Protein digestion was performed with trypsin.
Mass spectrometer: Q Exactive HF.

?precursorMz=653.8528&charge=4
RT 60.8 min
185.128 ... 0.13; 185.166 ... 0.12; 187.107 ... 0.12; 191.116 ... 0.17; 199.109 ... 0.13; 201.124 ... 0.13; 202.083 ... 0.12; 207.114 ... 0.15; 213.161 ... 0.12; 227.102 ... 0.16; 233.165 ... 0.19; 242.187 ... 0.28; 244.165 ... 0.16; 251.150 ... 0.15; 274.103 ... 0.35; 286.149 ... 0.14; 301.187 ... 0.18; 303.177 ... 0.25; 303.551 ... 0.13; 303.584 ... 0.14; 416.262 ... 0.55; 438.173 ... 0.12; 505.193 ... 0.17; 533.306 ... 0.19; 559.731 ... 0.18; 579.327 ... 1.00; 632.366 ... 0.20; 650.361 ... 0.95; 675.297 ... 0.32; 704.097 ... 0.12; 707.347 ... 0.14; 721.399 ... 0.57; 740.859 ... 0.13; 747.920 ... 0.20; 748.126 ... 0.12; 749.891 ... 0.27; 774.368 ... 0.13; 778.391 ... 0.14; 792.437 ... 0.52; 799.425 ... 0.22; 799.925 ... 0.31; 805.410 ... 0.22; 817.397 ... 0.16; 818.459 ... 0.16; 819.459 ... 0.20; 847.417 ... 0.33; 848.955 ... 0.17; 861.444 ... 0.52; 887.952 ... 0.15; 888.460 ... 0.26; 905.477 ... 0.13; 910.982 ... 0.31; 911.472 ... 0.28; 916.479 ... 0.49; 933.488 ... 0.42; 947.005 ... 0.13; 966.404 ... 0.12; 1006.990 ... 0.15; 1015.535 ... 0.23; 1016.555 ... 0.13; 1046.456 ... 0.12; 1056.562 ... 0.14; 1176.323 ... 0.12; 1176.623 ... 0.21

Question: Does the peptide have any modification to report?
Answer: Yes. To be listed: deamidation on N15.

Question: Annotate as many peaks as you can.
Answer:
| m/z | ion |
|---|---|
| 579.327 | y4 |
| 650.361 | y5 |
| 721.399 | y6 |
| 416.262 | y3 |
| 861.444 | b17(2+) |
| 792.437 | y7 |
| 916.479 | b8 |
| 675.297 | internal PEYDAV |
| 799.925 | y16(2+) M+1 |
| 910.982 | b18(2+) |
| 242.187 | b2 |
| 749.891 | y15(2+) |
| 303.177 | y2 |
| 1015.535 | b9 |
| 799.425 | y16(2+) |
| 1176.623 | y11 |
| 848.955 | y17(2+) |
| 505.193 | internal PEYD |
| 227.102 | internal PE |
| 817.397 | b7 |
| 286.149 | y2-NH3 |
| 199.109 | internal PE-CO |
| 185.166 | internal LV-CO |
| 213.161 | internal LV |

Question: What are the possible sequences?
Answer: LKPEYDAVVVGAGHN[+0.9840]GLVAAAYLQR
Match probability: 95%
Also possible: none

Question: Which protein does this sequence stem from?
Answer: Pyridine nucleotide-disulfide oxidoreductase domain-containing protein 2 (PYROXD2, Q3MHH6), residues 31 to 55.

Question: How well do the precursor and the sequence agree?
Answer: +2.4 ppm, based on a calculated m/z of 653.8512.

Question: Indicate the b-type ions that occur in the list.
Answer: b2, b7, b8, b9, b17 and b18.

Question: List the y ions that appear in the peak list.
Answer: y2, y3, y4, y5, y6, y7, y11, y15, y16 and y17.